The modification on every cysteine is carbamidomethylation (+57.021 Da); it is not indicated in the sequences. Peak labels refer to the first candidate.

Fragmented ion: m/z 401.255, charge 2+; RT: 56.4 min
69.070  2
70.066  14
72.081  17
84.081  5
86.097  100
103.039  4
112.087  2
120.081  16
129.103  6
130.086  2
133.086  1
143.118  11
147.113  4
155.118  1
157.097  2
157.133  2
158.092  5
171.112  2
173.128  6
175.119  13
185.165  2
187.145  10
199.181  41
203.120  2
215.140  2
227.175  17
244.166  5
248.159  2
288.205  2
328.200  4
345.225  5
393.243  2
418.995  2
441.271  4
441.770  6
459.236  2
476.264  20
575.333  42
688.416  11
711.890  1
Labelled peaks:
175.119: y1 +R
288.205: y2 +L
345.225: y3 +G
476.264: y4 +M
575.333: y5 +V
688.416: y6 +L
227.175: b2 +IL
158.092: y1-17
328.200: y3-17
459.236: y4-17
199.181: a2
143.118: int GL-28
171.112: int GL
72.081: imm(V)
86.097: imm(L/I)
112.087: imm(R-17)
Interpretation: ILVMGLR
How sure: 99%
Formula: C36H68N10O8S
Share of listed intensity explained: 74%
Bonds covered: 6 of 6
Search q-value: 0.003
Protein's organism: Dreissena polymorpha
Stretches of unproven order: none

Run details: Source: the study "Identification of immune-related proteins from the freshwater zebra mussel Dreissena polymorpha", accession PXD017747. The sample was taken from Dreissena polymorpha. Proteins were proteolysed with trypsin. Instrument for these spectra: Q Exactive HF.